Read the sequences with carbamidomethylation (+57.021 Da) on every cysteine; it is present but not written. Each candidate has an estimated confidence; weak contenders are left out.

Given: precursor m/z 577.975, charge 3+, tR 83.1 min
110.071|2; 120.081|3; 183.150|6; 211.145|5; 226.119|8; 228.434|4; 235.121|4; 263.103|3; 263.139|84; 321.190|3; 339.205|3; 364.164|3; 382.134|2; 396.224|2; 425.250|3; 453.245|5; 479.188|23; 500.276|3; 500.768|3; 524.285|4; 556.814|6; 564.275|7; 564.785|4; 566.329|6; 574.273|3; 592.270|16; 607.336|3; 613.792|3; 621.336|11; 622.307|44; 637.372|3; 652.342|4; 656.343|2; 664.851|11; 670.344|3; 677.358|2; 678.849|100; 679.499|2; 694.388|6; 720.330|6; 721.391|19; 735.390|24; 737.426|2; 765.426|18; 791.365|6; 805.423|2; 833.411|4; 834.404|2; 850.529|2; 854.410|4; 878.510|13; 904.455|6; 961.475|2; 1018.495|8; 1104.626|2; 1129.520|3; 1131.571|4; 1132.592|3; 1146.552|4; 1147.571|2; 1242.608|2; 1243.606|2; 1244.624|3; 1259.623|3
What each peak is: y2 +PF (263.139) | y7 (854.410) | b2 +IP (211.145) | b3 +Q (339.205) | b4 +G (396.224) | b5 +G (453.245) | b6 +L (566.329) | b7 +A (637.372) | b8 +G (694.388) | b9 +A (765.426) | b10 +L (878.510) | b12++ +PH (556.814) | b13++ +E (621.336) | b14++ +D (678.849) | b15++ +L (735.390) | b3-H2O (321.190) | b8-NH3 (677.358) | a2 (183.150) | a5 (425.250) | a9 (737.426) | int PQ (226.119) | int PH (235.121) | int PHE (364.164) | int HED (382.134) | int PHED (479.188) | int PQGGLA (524.285) | int PHEDL (592.270) | H immonium (110.071) | F immonium (120.081)
Call: IPQGGLAGALPHEDLPF
Assignment confidence: 0.98
Calculated mass: 1730.8992 Da; Protein's organism: Rattus norvegicus; Cleavage: one end was not made by the enzyme; Stretches of unproven order: I1-P2, P11-H12, P16-F17

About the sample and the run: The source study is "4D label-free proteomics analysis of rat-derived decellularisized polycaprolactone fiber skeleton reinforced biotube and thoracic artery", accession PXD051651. The sample derives from Rattus norvegicus. Digestion protease: trypsin. Fragmentation was carried out by HCD, with Orbitrap Fusion as the instrument.